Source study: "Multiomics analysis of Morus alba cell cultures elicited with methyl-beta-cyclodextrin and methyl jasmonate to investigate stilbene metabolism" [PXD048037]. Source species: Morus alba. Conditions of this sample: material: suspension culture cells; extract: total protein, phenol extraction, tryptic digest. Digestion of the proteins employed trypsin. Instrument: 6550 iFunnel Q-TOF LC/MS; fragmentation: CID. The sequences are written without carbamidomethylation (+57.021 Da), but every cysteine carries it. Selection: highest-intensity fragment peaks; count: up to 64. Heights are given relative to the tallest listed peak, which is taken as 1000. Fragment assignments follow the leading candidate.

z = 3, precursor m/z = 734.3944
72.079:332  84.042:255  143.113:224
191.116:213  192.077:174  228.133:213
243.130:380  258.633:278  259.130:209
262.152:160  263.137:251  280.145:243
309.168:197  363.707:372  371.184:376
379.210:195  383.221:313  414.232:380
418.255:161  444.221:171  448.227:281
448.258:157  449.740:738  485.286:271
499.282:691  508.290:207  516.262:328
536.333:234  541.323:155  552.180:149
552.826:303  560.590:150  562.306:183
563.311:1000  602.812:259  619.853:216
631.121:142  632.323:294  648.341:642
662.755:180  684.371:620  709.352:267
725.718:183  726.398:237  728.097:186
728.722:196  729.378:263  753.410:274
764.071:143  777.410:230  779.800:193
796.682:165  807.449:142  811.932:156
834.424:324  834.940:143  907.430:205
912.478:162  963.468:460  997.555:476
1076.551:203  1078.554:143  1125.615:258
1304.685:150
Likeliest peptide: no confident match
Neutral mass: 2200.161 Da